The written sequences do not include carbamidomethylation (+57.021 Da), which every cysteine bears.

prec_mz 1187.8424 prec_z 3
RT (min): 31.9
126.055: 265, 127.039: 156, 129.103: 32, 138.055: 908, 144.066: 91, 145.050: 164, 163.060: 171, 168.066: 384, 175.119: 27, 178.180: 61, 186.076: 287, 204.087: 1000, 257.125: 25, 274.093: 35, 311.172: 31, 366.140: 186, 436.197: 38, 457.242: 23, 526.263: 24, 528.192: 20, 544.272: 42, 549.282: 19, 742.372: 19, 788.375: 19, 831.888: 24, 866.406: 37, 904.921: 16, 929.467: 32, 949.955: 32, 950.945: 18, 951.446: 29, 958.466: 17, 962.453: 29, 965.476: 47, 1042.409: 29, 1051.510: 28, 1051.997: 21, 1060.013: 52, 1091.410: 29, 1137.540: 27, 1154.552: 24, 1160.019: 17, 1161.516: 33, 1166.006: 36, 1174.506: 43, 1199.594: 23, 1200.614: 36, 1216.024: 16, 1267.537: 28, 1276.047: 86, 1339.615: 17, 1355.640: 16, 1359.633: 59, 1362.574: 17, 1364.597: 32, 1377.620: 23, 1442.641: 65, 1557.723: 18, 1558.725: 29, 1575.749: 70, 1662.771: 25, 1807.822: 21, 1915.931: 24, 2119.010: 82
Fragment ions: no ion series assigned
Candidates, best first: none found

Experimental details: The digestion used trypsin. Instrument used: Orbitrap Fusion Lumos. Fragmentation used: HCD.